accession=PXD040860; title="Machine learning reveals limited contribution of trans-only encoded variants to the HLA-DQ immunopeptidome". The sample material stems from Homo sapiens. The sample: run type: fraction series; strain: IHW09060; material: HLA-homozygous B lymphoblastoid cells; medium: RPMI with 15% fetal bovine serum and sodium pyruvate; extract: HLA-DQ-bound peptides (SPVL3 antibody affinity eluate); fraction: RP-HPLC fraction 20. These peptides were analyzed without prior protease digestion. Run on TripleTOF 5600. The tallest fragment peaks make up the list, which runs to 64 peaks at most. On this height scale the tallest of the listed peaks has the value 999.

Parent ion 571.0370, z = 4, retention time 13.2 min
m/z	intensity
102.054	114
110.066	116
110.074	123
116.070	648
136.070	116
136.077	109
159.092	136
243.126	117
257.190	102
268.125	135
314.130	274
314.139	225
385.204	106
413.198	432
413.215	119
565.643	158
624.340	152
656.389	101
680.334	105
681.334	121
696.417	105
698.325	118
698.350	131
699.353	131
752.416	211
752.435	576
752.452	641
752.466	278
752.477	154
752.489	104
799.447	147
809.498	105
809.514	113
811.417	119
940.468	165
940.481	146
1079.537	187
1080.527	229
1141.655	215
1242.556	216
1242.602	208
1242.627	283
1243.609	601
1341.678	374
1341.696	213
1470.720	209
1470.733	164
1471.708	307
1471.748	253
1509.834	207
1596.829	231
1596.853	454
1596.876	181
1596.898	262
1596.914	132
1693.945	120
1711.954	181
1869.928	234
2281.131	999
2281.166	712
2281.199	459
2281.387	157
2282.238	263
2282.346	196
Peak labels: 752.44 y7+, 1079.54 y10+, 1242.60 y11+, 1341.68 y12+, 1470.72 y13+, 314.14 b3+, 413.20 b4+, 698.33 b7+, 811.42 b8+, 940.47 b9+, 385.20 y4-NH3+, 680.33 b7-H2O+, 2281.13 p+, 102.05 Imm-E, 110.07 Imm-H, 136.08 Imm-Y, 1080.53 y10+ isotope, 1471.71 y13+ isotope
Likeliest peptide: SPEVPSTLEVYSCHPPRSPAK
Confidence: high
Formula: C100H157N27O32S | Intensity explained: 31% | Bonds covered: 8 of 20 | Organism: Homo sapiens